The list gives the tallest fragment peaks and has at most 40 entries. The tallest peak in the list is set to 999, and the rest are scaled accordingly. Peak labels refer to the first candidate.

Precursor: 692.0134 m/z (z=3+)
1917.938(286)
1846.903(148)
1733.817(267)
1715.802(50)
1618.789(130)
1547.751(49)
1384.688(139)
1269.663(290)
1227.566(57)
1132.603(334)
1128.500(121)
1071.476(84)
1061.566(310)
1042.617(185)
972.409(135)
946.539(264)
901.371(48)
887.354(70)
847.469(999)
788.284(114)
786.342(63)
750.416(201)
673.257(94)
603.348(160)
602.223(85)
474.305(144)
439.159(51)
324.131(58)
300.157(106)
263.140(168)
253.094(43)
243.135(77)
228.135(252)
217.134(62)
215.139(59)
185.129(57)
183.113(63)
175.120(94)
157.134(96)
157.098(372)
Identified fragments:
847.469 → y7
157.098 → b2
1132.603 → y10
1061.566 → y9
1269.663 → y11
1917.938 → y17
1733.817 → y15
946.539 → y8
228.135 → b3
750.416 → y6
603.348 → y5
1846.903 → y16
474.305 → y4
1384.688 → y12
1618.789 → y14
1128.500 → b11
300.157 → int ALD
157.134 → int AL-CO
175.120 → y1
324.131 → int DHA
1227.566 → b12
185.129 → int AL
439.159 → int DHAD
1715.802 → y15-H2O
1547.751 → y13
253.094 → int DH
Hits:
- GVALDAYDHADVPFETVVR, probability 0.99
Calculated mass: 2073.0167 Da
Precursor error: +0.8 ppm
Bonds covered: 15 of 18
From protein: Linear gramicidin synthase subunit B (lgrB1, A0ABY3YSQ8)

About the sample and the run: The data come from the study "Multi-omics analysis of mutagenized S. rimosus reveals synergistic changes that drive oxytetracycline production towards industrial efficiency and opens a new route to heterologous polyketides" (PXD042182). Taxonomy: Streptomyces rimosus subsp. rimosus. Conditions of this sample: material: cells. Digestion was done with trypsin. Spectrometer: Q Exactive HF. Processing: isotope clusters collapsed and converted to charge 1; other peaks left as measured.